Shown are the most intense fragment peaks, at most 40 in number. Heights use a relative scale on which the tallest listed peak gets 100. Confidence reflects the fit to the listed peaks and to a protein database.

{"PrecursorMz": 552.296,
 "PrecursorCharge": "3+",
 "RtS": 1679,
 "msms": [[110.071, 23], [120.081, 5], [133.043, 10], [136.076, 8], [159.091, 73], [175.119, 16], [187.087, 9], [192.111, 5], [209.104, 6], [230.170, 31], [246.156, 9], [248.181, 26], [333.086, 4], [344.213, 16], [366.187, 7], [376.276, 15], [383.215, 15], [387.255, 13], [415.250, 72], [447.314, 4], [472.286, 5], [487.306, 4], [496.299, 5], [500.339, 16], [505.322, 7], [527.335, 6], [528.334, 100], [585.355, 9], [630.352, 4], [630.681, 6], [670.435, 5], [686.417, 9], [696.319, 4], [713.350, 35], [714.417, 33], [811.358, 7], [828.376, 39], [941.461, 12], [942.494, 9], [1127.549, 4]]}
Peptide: [TMT6plex]-NAIWIDC[Carbamidomethyl]GIHAR
Confidence: 99%
Theoretical neutral mass: 1653.8612 Da | Source protein: Carboxypeptidase B2 (CPB2, Q96IY4) | Taxon: Homo sapiens | Order taken from the database: C7-G8
Ions assigned: 110.071 = imm. H, 133.043 = imm. C(cam), 159.091 = imm. W, 175.119 = y1, 192.111 = y3++, 209.104 = int(HA), 230.170 = intact tag, 246.156 = y2, 333.086 = int(DC[Carbamidomethyl]G), 344.213 = b1, 366.187 = y3-NH3, 383.215 = y3, 387.255 = a2, 415.250 = b2, 496.299 = y4, 500.339 = a3, 528.334 = b3, 686.417 = a4, 696.319 = y6-NH3, 713.350 = y6, 714.417 = b4, 811.358 = y7-NH3, 828.376 = y7, 941.461 = y8, 1127.549 = y9

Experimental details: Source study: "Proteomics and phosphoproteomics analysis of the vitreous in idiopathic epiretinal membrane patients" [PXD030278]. Species sampled: Homo sapiens. Experimental condition: material: vitreous humor. Proteins were subjected to digestion with trypsin. Mass spectrometer: Orbitrap Exploris 480. Fragmentation method: HCD.